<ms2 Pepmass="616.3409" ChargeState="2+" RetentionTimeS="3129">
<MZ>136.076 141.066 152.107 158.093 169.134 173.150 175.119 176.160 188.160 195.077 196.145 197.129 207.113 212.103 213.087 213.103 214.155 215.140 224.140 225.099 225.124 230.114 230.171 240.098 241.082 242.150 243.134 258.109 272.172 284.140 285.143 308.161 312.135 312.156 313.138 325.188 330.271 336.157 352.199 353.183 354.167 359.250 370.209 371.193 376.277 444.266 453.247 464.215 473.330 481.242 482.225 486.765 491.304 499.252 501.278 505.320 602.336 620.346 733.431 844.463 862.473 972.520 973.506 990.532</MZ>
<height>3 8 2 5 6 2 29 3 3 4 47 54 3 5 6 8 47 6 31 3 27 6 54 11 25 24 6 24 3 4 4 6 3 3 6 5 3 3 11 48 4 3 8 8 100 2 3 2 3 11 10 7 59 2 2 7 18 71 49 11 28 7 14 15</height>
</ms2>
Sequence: QLQELEDK(tmt)
Match confidence: 0.99
PTMs: a TMT 6/10/11-plex tag on K8 | Chemical formula: C50[13C]4H91N12[15N]O19 | Theoretical neutral mass: 1230.6659 Da | Precursor mass error: +1.1 ppm | Share of listed intensity explained: 72% | Cleavages seen: 6 of 7 | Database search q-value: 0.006 | Neutral mass: 1230.667 Da
Annotated peaks: 376.277 is y1+; 620.346 is y3+; 491.304 is y2+; 230.171 is whole tag; 733.431 is y4+; 353.183 is b3-NH3+; 214.155 is a2+; 224.140 is b2-H2O+; 862.473 is y5+; 225.124 is b2-NH3+; 258.109 is int(QE); 242.150 is b2+; 602.336 is y3-H2O+; 990.532 is y6+; 973.506 is y6-NH3+; 844.463 is y5-H2O+; 240.098 is int(QE-H2O); 481.242 is b4-H2O+; 352.199 is b3-H2O+; 482.225 is b4-NH3+; 371.193 is int(LQE); 370.209 is b3+; 486.765 is y6-H2O++; 972.520 is y6-H2O+; 230.114 is int(QE-CO); 215.140 is int(EL-CO); 243.134 is int(EL); 359.250 is y1-NH3+; 499.252 is b4+

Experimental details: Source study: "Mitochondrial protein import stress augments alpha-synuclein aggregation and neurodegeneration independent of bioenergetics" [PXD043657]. The analysed material came from Mus musculus. Triton X-100 insoluble spinal cord fraction, EasyPep trypsin/Lys-C digestion, TMT labelling, pooled, high-pH reversed-phase fractionation into 8 fractions, 135 min nanoLC gradient, Orbitrap Fusion Lumos, MS2 at 50k resolution. Conditions of this sample: material: spinal cord, Triton X-100 insoluble fraction; extract: 0.5% Triton X-100 insoluble fraction. Digestion protease: trypsin. Measurements were performed with Orbitrap Fusion Lumos as the instrument.